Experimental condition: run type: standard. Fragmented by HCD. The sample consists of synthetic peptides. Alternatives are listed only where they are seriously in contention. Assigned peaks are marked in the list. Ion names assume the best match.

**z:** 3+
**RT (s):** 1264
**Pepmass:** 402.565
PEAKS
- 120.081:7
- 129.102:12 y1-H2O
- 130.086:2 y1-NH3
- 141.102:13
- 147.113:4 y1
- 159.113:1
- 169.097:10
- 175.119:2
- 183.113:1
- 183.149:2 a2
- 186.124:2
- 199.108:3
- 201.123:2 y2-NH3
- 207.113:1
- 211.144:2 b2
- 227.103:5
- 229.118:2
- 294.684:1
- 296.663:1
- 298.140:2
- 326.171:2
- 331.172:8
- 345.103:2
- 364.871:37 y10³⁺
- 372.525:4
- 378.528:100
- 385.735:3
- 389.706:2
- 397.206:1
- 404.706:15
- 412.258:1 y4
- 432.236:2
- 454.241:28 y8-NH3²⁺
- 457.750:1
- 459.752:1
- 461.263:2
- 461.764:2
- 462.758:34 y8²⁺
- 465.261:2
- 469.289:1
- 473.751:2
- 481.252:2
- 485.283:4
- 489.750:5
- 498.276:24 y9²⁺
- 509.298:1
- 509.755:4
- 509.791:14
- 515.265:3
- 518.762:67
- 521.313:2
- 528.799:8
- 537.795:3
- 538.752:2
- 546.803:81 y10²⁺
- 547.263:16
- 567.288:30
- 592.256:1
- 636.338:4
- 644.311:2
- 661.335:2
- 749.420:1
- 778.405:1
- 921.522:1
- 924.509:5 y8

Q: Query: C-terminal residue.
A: Lysine, i.e. K.

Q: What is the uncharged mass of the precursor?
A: By the relation M = (m/z − 1.00728) × 3, M is 1204.673 Da.

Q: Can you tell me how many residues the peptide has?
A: Peptide length = 11 residues.

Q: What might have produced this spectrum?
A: LPAPVRC[Carbamidomethyl]PPAK (confidence 99%)